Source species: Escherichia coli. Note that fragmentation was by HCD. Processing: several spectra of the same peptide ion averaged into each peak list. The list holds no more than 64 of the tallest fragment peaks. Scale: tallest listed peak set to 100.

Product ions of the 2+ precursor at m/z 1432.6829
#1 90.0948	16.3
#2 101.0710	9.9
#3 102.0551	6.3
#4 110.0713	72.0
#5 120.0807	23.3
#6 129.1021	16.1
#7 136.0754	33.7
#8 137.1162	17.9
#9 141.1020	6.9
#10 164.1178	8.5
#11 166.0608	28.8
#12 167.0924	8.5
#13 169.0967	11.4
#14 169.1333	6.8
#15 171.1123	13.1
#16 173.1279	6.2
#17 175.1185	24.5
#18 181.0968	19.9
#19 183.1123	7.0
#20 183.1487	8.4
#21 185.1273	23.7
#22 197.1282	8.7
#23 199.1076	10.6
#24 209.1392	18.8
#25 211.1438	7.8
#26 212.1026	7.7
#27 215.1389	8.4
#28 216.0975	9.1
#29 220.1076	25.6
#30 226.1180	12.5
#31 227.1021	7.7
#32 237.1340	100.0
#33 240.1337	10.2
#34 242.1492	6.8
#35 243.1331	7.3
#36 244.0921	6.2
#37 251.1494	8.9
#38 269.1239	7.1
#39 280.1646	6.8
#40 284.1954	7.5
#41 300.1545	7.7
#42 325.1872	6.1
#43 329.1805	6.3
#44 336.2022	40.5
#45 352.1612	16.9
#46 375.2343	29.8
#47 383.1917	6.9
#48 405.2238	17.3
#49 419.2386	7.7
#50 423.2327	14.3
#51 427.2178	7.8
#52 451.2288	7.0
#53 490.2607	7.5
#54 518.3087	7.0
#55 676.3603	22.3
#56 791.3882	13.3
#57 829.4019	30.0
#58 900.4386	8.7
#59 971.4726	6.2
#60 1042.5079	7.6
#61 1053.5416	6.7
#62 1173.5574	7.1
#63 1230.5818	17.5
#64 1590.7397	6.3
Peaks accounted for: 175.1185 y1, 375.2343 y3, 490.2607 y4, 676.3603 y6, 791.3882 y7, 1230.5818 y12, 237.1340 b2, 336.2022 b3, 423.2327 b4, 405.2238 b4-H2O, 518.3087 b5-H2O, 209.1392 a2, 171.1123 int(GI), 212.1026 int(GPG), 244.0921 int(GAD), 325.1872 int(GPGI), 383.1917 int(PGID), 102.0551 imm(E), 110.0713 imm(H), 120.0807 imm(F), 136.0754 imm(Y)
Proposed peptides:
  VHVSISN[+0.9840]EGADTYLFGPGIDDSVDLSR: fairly confident, 90%
Mods: deamidation on N7 | Chemical formula: C124H190N32O46 | Cleavages seen: 9 of 26 | Protein: Inhibitor of g-type lysozyme (pliG, P76002) | Location: 62-88 | Species: Escherichia coli